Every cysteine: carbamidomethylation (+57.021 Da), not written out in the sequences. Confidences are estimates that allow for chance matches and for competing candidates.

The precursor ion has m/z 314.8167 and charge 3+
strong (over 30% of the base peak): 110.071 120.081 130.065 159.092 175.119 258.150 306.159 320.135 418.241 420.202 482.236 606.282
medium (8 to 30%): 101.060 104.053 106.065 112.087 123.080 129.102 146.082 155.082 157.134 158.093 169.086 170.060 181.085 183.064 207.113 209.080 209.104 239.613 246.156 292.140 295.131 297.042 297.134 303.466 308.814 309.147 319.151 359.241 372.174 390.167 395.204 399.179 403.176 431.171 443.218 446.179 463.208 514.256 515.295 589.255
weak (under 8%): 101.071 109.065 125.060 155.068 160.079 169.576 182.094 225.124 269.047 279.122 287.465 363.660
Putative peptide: QAHWNMR (almost certain, 99%)
Modifications: none | Theoretical neutral mass: 941.4290 Da | Precursor error: -0.8 ppm | Order not shown by the fragments: Q1-A2
Interpreted peaks:
- 101.07: a1
- 104.05: immonium M
- 110.07: immonium H
- 112.09: immonium R-NH3
- 158.09: y1-NH3
- 159.09: immonium W
- 160.08: b3-H2O++
- 169.09: b3++
- 175.12: y1
- 182.09: b2-H2O
- 295.13: y4-NH3++
- 306.16: y2
- 308.81: precursor-H2O+++
- 309.15: precursor-H2O+++ isotope
- 320.14: b3-NH3
- 363.66: y5-NH3++
- 372.17: y5++
- 399.18: y6-NH3++
- 403.18: y3-NH3
- 420.20: y3
- 589.26: y4-NH3
- 606.28: y4

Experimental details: Digest: trypsin. Acquired on Orbitrap Exploris 480 with HCD.